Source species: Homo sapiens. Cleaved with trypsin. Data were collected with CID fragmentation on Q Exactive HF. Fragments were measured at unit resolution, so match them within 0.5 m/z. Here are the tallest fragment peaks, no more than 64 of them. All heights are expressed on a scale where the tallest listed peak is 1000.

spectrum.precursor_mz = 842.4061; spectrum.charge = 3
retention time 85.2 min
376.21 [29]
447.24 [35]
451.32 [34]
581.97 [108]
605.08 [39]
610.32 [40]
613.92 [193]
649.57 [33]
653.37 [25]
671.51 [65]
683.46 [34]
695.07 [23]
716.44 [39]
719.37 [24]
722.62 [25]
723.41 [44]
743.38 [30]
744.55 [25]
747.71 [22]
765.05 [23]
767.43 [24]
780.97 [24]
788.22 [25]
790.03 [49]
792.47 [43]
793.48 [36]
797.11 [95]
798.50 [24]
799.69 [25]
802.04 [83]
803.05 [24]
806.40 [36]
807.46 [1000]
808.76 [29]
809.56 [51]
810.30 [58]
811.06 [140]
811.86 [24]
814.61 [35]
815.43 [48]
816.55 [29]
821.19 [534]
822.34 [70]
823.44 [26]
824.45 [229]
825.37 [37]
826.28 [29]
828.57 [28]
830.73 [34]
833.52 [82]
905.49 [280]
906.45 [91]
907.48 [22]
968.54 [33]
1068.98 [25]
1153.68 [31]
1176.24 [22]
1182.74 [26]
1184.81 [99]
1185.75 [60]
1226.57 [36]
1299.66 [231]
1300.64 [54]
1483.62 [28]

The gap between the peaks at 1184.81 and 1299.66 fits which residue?
The residue mass of aspartate (D) is 115.03, which matches the gap of 114.85.

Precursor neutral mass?
2524.196 Da. Working: subtract the proton mass 1.00728 from the m/z, then multiply by 3.

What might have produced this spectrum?
(tmtpro)-AAYLNMSEDPSHPSM(ox)ALNTR
Conf.: confident
Other candidates: none

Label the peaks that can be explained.
b1 376.21; b2 447.24; b3 610.32; y11^2 613.92; y12^2 671.51; b4 723.41; b12-H2O^2 802.04; b12^2 811.06; y8 905.49; y8 M+1 906.45; b6 968.54; b19^2 1176.24; b8 1184.81; b8 M+1 1185.75; y11 1226.57; b9 1299.66; b9 M+1 1300.64; b11 1483.62

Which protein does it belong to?
Chromodomain-helicase-DNA-binding protein 4 (CHD4, Q14839), residues 1802 to 1821.

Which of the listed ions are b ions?
b1, b2, b3, b4, b6, b8, b9, b11, b12 and b19.

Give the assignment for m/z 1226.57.
Assignment for m/z 1226.57: y11, i.e. the last 11 residues (PSHPSMALNTR), charge 1+.

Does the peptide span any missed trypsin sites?
Count: 0.